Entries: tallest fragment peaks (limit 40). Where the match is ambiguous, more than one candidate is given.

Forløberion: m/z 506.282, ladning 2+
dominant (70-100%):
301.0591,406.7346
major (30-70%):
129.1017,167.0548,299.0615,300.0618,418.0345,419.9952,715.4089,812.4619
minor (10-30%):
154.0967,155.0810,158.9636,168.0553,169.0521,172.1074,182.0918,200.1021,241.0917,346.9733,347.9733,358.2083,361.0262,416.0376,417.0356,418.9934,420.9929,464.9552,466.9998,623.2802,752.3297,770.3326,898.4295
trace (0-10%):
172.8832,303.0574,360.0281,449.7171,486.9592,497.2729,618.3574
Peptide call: QAPPTAATVR - high, 90%
Modified residues: none
Elemental formula: C43H74N14O14
Share of listed intensity explained: 29%
Bond coverage: 3 of 9
Neutral mass: 1010.549 Da
Stretches of unproven order: Q1-A2, T5-R10
Identified fragments: 618.36 y(6), 715.41 y(7), 358.21 y(7)++, 812.46 y(8), 406.73 y(8)++, 200.10 b(2), 182.09 b(2)-H2O, 172.11 a(2), 497.27 precursor-H2O++

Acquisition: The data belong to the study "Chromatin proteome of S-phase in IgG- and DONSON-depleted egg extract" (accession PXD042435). The sample comes from Xenopus laevis. Sample details: material: egg extract replicating chromatin; fraction: band 02. Enzyme used for proteolysis: trypsin. The measurements were made on Orbitrap Fusion Lumos.